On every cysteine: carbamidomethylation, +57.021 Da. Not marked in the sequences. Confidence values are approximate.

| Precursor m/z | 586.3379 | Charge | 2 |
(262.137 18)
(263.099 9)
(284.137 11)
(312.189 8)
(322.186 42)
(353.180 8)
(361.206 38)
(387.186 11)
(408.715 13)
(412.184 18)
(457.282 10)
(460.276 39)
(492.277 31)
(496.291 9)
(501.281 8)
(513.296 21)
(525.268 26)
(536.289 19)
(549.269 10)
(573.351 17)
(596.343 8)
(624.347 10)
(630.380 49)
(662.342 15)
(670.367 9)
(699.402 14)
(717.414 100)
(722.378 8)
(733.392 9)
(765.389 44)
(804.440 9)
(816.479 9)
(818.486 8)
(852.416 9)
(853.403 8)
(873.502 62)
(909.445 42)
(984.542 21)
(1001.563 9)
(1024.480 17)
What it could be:
  VAQGVSGLVVDK, near certain, 99%
Modified residues: none | Formula: C51H90N14O17 | Share of listed intensity explained: 54% | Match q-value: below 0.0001 | Observed mass: 1170.661 Da
Fragment matches:
262.137,y2
361.206,y3
460.276,y4
492.277,y10-H2O++
501.281,y10++
525.268,b6-NH3
573.351,y5
630.380,y6
699.402,y7-H2O
717.414,y7
816.479,y8
873.502,y9
984.542,y10-NH3
1001.563,y10

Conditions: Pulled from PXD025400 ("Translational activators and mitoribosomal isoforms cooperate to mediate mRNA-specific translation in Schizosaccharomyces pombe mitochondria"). This one is from Schizosaccharomyces pombe 927. Sample conditions: material: mitochondria; extract: anti-cMyc immunoprecipitate. Proteolytic enzyme: trypsin. Instrument used: timsTOF Pro.